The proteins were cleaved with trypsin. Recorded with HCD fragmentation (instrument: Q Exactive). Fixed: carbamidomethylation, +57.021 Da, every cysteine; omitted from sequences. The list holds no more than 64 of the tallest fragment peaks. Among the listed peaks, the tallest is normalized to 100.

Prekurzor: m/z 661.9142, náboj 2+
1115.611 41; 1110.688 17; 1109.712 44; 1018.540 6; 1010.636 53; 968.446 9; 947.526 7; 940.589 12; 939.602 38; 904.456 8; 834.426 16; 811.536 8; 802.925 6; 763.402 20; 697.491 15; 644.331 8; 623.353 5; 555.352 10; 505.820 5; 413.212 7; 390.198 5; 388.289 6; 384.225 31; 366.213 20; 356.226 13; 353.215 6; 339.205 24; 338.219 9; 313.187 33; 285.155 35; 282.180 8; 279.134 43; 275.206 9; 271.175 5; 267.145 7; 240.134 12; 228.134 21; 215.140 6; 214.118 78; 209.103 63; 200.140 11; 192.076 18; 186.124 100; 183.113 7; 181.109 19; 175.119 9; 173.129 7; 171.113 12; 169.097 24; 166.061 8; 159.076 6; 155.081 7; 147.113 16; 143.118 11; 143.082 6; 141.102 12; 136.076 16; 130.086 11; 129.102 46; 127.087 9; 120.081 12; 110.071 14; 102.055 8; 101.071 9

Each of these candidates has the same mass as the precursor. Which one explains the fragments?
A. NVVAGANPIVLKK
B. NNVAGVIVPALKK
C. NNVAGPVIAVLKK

A: NVVAGANPIVLKK. Matched b and y ions: 13 for A, 3 for B and 3 for C.

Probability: 0.99
Annotated peaks:
- y1-H2O, 129.102
- y1-NH3, 130.086
- int(VA-CO), 143.118
- y1, 147.113
- int(VA), 171.113
- a2, 186.124
- b2, 214.118
- int(VAG), 228.134
- y2, 275.206
- b3, 313.187
- a4, 356.226
- b4-H2O, 366.213
- b4, 384.225
- y3, 388.289
- y10²⁺, 505.820
- y11²⁺, 555.352
- y6, 697.491
- y7, 811.536
- y9, 939.602
- y10, 1010.636
- y11, 1109.712